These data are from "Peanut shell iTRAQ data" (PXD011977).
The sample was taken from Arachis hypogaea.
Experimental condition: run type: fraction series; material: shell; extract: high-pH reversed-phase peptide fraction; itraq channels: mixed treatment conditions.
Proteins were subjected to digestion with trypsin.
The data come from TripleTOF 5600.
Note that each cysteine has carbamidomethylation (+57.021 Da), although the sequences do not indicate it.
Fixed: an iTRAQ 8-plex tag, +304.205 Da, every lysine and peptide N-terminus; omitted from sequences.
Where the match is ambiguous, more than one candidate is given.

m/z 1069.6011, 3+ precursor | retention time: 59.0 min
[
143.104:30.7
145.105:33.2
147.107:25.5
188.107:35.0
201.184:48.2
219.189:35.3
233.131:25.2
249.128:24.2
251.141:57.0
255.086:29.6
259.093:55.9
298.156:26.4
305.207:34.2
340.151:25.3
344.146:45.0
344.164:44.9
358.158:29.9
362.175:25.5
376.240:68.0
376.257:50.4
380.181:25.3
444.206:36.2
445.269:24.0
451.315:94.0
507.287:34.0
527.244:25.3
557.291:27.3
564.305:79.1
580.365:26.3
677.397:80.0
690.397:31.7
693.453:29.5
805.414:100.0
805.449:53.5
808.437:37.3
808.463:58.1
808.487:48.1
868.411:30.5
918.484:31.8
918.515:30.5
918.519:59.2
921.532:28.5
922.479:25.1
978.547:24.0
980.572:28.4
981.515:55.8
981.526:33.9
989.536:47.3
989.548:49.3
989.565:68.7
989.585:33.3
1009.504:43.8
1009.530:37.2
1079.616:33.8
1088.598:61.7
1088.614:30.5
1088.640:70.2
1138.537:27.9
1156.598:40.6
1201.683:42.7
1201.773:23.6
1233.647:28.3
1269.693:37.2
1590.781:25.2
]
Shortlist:
* SGLQDLAVLTGGDLITEELGLNLEK | strong, 90%
Modifications: only the fixed ones | Cleavages seen: 8 of 24 | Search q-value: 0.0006 | Observed mass: 3205.781 Da | Residues the ladder does not order: S1-Q4, L9-N22
Labelled peaks:
451.315,y1
989.565,b7
918.519,b6
805.449,b5
1201.683,y20++
690.397,b4
1088.614,b8
693.453,y3
580.365,y2